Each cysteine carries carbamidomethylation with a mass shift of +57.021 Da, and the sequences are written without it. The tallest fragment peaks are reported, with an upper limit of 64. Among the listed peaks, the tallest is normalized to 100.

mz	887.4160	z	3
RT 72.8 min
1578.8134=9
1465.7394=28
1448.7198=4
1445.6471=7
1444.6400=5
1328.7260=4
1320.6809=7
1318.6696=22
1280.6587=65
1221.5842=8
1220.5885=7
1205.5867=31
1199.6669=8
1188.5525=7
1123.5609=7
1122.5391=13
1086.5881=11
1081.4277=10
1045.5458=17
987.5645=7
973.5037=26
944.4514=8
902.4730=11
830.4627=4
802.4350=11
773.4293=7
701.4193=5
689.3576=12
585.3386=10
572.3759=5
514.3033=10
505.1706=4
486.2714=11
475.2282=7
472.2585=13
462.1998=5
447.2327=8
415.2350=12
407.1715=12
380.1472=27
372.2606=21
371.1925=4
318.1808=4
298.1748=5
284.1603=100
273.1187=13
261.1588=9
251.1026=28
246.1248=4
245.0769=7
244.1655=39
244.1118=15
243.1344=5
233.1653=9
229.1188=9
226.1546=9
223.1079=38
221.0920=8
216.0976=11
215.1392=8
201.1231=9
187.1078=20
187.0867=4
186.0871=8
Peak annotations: 244.17 y2+ +PK, 372.26 y3+ +K, 572.38 y5+ +SI, 701.42 y6+ +E, 830.46 y7+ +E, 1045.55 y9+ +SQ, 1205.59 y10+ +C, 1318.67 y11+ +I, 1465.74 y12+ +F, 1578.81 y13+ +I, 221.09 b2+ +YG, 407.17 b3+ +W, 1081.43 b10+, 226.15 y2-H2O+, 1188.55 y10-NH3+, 1448.72 y12-NH3+, 273.12 internal-SGQ, 505.17 internal-CSQE
Match: YGWSADESGQIFICSQEESIKPK as its M+1 isotope
Probability correct: 90%
Modifications: only the fixed ones; Source protein: Eukaryotic translation initiation factor 3 subunit K (EIF3K, Q9UBQ5); Location: 177-199; Protein's organism: Homo sapiens; Observed mass: 2659.226 Da (M+1 peak); Residues the ladder does not order: Y1-G2, S4-Q10, S15-Q16, S19-I20, P22-K23

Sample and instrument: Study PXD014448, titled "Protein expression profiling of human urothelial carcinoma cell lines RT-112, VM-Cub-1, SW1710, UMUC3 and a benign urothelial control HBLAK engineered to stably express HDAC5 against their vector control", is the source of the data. Sample: Homo sapiens. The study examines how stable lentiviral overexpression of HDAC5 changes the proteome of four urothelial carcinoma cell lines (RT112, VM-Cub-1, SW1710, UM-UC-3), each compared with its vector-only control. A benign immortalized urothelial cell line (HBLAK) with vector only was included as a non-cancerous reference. Experimental condition: strain: RT-112; material: cultured cells; genotype: empty vector control; health: urothelial carcinoma; medium: DMEM GlutaMAX with 10% fetal calf serum. Protease: trypsin. MS/MS on Q Exactive, fragmentation by HCD.